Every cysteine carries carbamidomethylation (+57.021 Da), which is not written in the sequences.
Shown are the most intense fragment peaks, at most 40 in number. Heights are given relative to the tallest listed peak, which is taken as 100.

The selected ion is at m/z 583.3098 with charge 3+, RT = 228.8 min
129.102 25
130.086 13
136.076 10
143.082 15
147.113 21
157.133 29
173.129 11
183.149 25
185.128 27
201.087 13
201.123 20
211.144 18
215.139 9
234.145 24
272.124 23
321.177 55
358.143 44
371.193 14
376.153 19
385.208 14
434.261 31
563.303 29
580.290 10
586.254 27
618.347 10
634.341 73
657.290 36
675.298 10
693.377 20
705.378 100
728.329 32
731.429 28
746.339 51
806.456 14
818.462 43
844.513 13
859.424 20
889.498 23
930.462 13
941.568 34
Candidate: EVM(ox)LDAALALAAEISSK
Reliability: near certain
Other candidates: none in contention
Modifications: oxidation on M3; Monoisotopic mass: 1746.9074 Da; Mass error: +0.1 ppm; Share of listed intensity explained: 81%; Cleavages seen: 12 of 16; Protein: Delta(3,5)-Delta(2,4)-dienoyl-CoA isomerase, mitochondrial (ECH1, Q13011); Protein's organism: Homo sapiens
Assigned peaks: {"y1 +K": 147.113, "y2 +S": 234.145, "y3 +S": 321.177, "y4 +I": 434.261, "y5 +E": 563.303, "y6 +A": 634.341, "y7 +A": 705.378, "y8 +L": 818.462, "y9 +A": 889.498, "b3 +EVM(ox)": 376.153, "b6 +LDA": 675.298, "b7 +A": 746.339, "b8 +L": 859.424, "b9 +A": 930.462, "y1-H2O": 129.102, "y1-NH3": 130.086, "b3-H2O": 358.143, "b5-H2O": 586.254, "b6-H2O": 657.290, "b7-H2O": 728.329, "a2": 201.123, "int(AA)": 143.082, "int(AL-CO)": 157.133, "int(AL)": 185.128, "int(AE)": 201.087, "int(AAE)": 272.124, "int(LDAA)": 371.193, "int(LAAE)": 385.208}

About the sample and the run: In terms of species, the sample is from Homo sapiens. The sample: material: cell line; strain: OVSAHO. Protein digestion was performed with trypsin. MS2 fragmentation method: HCD.